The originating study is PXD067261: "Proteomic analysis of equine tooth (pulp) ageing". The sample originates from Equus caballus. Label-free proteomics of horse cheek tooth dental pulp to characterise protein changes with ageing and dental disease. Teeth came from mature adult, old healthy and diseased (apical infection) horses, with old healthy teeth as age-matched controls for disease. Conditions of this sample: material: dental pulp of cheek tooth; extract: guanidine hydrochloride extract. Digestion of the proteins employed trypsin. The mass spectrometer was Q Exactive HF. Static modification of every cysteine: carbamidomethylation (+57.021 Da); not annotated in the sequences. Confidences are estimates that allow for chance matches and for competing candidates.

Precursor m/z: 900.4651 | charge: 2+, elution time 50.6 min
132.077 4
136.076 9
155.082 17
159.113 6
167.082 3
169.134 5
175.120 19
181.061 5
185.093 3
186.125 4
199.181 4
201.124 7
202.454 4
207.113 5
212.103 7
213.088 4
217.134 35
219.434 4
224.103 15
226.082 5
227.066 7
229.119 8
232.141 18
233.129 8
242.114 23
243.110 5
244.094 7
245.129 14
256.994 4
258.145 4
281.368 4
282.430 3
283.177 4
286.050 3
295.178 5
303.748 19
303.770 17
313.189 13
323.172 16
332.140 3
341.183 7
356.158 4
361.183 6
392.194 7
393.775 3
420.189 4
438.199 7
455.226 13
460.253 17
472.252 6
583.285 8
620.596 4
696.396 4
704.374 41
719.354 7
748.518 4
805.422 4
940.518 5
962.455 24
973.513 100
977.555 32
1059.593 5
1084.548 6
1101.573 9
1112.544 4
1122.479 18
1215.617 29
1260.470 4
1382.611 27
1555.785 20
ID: PFPGSVNQPATPFSPTR - high, 99%
Modified residues: none
Elemental formula: C82H122N22O24
Calculated mass: 1798.9002 Da
Precursor mass error: +8.6 ppm
Cleavages seen: 8 of 16
Species: Equus caballus
Precursor neutral mass: 1798.916 Da
Order not shown by the fragments: P1-F2, P3-V6, P9-A10, P12-F13, S14-T16
What each peak is: 175.120 (y1 +R), 460.253 (y4 +SPT), 704.374 (y6 +PF), 805.422 (y7 +T), 973.513 (y9 +PA), 1101.573 (y10 +Q), 1215.617 (y11 +N), 1555.785 (y15), 245.129 (b2 +PF), 1084.548 (y10-17), 217.134 (a2), 224.103 (int PGS-18), 242.114 (int PGS), 341.183 (int PGSV), 455.226 (int PGSVN), 583.285 (int PGSVNQ)